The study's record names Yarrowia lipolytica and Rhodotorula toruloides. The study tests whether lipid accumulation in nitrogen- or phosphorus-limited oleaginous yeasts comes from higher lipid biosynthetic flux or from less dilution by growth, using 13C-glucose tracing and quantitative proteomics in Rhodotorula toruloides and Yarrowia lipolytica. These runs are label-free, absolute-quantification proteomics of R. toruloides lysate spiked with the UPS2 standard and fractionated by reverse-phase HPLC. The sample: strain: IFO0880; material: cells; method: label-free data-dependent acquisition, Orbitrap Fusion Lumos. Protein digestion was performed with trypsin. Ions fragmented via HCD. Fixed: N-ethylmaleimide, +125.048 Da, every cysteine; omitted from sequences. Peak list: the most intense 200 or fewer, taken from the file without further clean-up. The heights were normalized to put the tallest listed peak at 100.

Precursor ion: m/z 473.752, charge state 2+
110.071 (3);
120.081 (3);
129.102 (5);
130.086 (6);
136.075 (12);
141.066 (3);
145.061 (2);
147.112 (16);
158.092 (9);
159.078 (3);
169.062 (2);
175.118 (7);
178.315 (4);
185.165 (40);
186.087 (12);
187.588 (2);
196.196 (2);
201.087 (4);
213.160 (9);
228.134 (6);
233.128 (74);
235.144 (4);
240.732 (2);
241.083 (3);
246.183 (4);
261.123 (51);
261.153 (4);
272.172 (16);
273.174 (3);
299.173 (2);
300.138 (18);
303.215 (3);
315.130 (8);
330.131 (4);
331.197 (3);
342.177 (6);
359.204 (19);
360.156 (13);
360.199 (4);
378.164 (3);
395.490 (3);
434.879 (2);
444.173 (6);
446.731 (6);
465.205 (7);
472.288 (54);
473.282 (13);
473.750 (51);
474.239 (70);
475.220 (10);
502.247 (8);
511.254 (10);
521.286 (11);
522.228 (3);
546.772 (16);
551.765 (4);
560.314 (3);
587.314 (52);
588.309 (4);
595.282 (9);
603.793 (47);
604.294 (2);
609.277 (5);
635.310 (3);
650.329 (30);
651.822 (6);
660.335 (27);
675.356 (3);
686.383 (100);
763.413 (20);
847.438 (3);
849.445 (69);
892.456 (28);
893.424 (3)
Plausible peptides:
#1 PYVDLPSR | confident
Modified residues: none
Calculated mass: 945.4920 Da
Matched intensity: 42%
Bond coverage: 5 of 7
Residues whose order the peaks leave open: D4-L5, P6-S7
Identified fragments: 136.075 Imm-Y | 158.092 y1-NH3 | 175.118 y1 | 228.134 y4-NH3++ | 233.128 a2 | 261.123 b2 | 342.177 b3-H2O | 359.204 y3 | 378.164 int YVD | 473.750 p++ | 587.314 y5 | 686.383 y6 | 849.445 y7